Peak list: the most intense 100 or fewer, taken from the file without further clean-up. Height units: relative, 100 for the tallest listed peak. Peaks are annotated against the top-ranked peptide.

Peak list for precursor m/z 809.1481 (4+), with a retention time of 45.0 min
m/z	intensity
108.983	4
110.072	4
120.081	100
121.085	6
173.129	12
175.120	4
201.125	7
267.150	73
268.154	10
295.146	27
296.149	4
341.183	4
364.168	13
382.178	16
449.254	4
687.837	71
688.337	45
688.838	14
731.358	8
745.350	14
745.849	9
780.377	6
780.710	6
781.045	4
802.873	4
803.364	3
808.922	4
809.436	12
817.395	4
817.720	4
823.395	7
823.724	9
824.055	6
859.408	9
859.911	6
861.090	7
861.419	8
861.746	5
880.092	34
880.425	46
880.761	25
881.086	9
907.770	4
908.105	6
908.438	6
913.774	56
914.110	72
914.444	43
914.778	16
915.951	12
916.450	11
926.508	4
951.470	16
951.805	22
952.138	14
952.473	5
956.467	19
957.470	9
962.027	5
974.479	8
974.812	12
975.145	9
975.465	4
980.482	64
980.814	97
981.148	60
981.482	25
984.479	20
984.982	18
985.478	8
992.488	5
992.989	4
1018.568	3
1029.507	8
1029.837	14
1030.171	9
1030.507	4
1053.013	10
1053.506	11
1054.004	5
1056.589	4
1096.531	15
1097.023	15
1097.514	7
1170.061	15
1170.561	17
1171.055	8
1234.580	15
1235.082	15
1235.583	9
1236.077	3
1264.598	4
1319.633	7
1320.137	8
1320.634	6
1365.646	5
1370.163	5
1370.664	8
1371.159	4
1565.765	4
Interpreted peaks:
175.120	y1
859.408	y6
956.467	y7
687.837	y10(2+)
745.350	y11(2+)
915.951	y14(2+)
984.479	y15(2+)
1053.013	y16(2+)
1096.531	y17(2+)
731.358	y17(3+)
1170.061	y18(2+)
780.377	y18(3+)
1234.580	y19(2+)
823.395	y19(3+)
861.090	y20(3+)
1319.633	y21(2+)
880.092	y21(3+)
1370.163	y22(2+)
913.774	y22(3+)
951.470	y23(3+)
980.482	y24(3+)
1029.507	y25(3+)
295.146	b2
382.178	b3
975.465	y15-18(2+)
364.168	b3-18
267.150	a2
173.129	int. SL-28
201.125	int. SL
110.072	imm H
120.081	imm F
121.085	imm F M+1
268.154	a2 M+1
296.149	b2 M+1
688.337	y10(2+) M+1
688.838	y10(2+) M+2
745.849	y11(2+) M+1
780.710	y18(3+) M+1
781.045	y18(3+) M+2
823.724	y19(3+) M+1
824.055	y19(3+) M+2
861.419	y20(3+) M+1
861.746	y20(3+) M+2
880.425	y21(3+) M+1
880.761	y21(3+) M+2
914.110	y22(3+) M+1
914.444	y22(3+) M+2
914.778	y22(3+) M+3
916.450	y14(2+) M+1
951.805	y23(3+) M+1
952.138	y23(3+) M+2
952.473	y23(3+) M+3
957.470	y7 M+1
980.814	y24(3+) M+1
981.148	y24(3+) M+2
981.482	y24(3+) M+3
984.982	y15(2+) M+1
985.478	y15(2+) M+2
1029.837	y25(3+) M+1
1030.171	y25(3+) M+2
1030.507	y25(3+) M+3
1053.506	y16(2+) M+1
1054.004	y16(2+) M+2
1097.023	y17(2+) M+1
1170.561	y18(2+) M+1
1171.055	y18(2+) M+2
1235.082	y19(2+) M+1
1235.583	y19(2+) M+2
1236.077	y19(2+) M+3
1320.137	y21(2+) M+1
1320.634	y21(2+) M+2
1370.664	y22(2+) M+1
1371.159	y22(2+) M+2
Proposed peptides:
1. FFSLTGLEFSHHLIDDFRDPAYYTWR | confident, 99%
Formula: C154H209N37O41 | Precursor error: +7.0 ppm | Order not fixed by the main ion series: L13-D15, F17-D19, A21-W25

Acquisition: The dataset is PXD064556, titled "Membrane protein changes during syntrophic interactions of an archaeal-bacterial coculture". Species listed for the study: Nitratidesulfovibrio vulgaris str. Hildenborough and Methanococcus maripaludis S2. The study examines how membrane proteins change when the methanogenic archaeon Methanococcus maripaludis grows in syntrophic coculture with the bacterium Desulfovibrio vulgaris. Monocultures of each partner and cocultures were grown anaerobically in CCMA medium to stationary phase, in 5 biological replicates each, and analysed by label-free proteomics. Protein cleavage by trypsin. Instrument and fragmentation method: Orbitrap Exploris 480, HCD.